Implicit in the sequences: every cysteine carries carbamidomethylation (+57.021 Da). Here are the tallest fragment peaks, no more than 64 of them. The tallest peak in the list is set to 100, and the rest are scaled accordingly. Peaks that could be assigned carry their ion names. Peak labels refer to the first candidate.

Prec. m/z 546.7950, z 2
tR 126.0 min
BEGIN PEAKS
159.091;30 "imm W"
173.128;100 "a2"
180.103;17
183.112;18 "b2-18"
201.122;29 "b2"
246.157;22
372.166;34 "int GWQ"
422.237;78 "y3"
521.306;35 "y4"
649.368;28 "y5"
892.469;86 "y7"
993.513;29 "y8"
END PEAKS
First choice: VTGWQVFQK (99%)
Modifications: none
Calculated mass: 1091.5764 Da
Precursor error: -0.9 ppm
Cleavages seen: 5 of 8
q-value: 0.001
Neutral mass: 1091.575 Da
Order taken from the database: G3-W4, F7-K9

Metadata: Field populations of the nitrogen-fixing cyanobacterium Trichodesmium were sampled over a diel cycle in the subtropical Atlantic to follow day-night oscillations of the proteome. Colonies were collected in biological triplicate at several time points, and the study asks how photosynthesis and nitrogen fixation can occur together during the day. Conditions of this sample: organism: Trichodesmium; material: colonies of mixed morphology; setting: open ocean surface, subtropical Atlantic; extract: SDS protein extract, tryptic digest. The proteins had been digested by trypsin. The mass spectrometer used for acquisition was Q Exactive HF.